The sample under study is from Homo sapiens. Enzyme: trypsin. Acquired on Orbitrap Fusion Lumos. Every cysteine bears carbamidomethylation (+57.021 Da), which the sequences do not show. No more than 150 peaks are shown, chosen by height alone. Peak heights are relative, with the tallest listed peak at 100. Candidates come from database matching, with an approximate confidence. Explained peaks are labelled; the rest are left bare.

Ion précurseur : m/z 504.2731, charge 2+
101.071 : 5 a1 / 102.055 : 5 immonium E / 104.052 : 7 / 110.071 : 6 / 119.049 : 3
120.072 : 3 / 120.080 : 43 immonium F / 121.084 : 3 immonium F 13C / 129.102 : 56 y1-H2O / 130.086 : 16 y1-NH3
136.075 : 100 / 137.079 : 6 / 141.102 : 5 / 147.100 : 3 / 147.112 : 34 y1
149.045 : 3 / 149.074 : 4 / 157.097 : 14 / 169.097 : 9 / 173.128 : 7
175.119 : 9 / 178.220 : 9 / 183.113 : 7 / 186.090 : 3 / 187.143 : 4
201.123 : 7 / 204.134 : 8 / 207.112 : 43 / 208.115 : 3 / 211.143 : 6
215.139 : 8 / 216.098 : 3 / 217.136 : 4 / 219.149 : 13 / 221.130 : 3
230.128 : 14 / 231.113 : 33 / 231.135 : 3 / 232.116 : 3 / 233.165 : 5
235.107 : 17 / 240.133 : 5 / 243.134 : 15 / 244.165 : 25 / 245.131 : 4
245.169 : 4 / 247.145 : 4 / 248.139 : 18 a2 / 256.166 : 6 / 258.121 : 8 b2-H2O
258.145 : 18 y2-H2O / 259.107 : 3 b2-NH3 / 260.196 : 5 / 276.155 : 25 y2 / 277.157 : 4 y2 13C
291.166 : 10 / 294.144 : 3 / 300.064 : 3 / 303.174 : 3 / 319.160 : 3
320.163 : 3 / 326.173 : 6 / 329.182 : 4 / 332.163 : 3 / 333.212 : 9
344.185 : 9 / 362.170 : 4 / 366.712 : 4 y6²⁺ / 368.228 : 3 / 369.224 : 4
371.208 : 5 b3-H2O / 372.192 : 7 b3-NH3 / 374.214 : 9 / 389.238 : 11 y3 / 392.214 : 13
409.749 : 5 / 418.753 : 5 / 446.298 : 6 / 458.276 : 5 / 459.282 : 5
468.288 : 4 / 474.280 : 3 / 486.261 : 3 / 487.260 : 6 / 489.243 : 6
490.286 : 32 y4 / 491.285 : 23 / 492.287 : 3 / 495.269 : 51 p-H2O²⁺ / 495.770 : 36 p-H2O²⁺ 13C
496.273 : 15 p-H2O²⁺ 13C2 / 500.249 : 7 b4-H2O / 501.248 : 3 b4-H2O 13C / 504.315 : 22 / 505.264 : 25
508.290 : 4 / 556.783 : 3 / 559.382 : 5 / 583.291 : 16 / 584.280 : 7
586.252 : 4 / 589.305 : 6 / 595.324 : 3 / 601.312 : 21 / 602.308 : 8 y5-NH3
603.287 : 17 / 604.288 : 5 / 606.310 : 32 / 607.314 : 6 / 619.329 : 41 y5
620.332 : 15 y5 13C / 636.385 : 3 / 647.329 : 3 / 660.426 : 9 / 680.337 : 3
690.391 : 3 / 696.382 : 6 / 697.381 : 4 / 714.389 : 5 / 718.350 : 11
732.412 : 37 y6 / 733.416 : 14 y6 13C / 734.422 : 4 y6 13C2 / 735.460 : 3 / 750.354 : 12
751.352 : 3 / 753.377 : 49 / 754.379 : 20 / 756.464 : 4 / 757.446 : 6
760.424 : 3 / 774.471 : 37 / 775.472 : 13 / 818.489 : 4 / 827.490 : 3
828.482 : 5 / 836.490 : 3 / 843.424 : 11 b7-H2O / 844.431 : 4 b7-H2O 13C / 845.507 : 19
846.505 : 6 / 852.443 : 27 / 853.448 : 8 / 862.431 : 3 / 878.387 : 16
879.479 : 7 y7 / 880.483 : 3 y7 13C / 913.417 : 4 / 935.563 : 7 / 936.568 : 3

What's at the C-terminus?
Lysine (K).

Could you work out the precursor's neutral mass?
(m/z − 1.00728) × 2 = 1006.532 Da.

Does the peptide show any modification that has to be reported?
No modification to report.

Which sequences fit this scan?
QFLETIEK (firm, 99%)
Looks chimeric with: YANTLLSVK/2 at m/z 504.79, with 235.107 is b2; 333.212 is y3; 446.298 is y4; 559.382 is y5; 660.426 is y6; 774.471 is y7; 845.507 is y8